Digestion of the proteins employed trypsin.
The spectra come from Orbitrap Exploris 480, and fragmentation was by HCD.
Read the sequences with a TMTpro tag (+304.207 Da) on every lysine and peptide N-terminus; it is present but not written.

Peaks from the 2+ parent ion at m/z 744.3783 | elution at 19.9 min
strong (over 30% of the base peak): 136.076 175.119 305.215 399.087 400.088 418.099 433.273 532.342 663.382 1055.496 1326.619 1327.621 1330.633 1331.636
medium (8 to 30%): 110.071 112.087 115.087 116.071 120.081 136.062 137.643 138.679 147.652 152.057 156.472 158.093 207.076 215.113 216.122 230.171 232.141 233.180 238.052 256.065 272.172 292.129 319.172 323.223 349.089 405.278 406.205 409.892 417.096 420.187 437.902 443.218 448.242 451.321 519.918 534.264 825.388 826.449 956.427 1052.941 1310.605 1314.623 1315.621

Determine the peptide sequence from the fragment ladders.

Precursor neutral mass is 1486.742 Da (m/z 744.3783, charge state 2+).

y ladder, read from the C-terminal end, beginning with water plus a proton (19.018):
y1 175.119: +156.101 = R
y2 232.141: +57.022 = G
y3 319.172: +87.031 = S
y4 406.205: +87.033 = S
y5 534.264: +128.059 = Q
y7 825.388: +291.124 = a mass that would fit Q + Y
y8 956.427: +131.039 = M
y9 1055.496: +99.069 = V
Delta mass, final y ion to intact peptide (MH+): 432.25 = Q with the terminal +304.21

Reading the b ions from the N-terminus, with a proton (1.007) as the start:
b1 433.273: +432.266 = Q with the terminal +304.21
b2 532.342: +99.069 = V
b3 663.382: +131.040 = M
b4 826.449: +163.067 = Y

Joining the ladders at b 826.449 and y 534.264: 128.04 = Q

QVMYQQSSGR, calculated mass 1486.752 Da, is the peptide that was matched.

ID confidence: 99%
Peak labels:
- R-NH3 immonium, 112.09
- Y immonium, 136.08
- y1-NH3+, 158.09
- y1+, 175.12
- y2-NH3+, 215.11
- y2+, 232.14
- tag ion, 305.22
- y3+, 319.17
- a1+, 405.28
- y4+, 406.21
- YQQ internal, 420.19
- b1+, 433.27
- b2+, 532.34
- y5+, 534.26
- b3+, 663.38
- y7+, 825.39
- b4+, 826.45
- y8+, 956.43
- y9+, 1055.50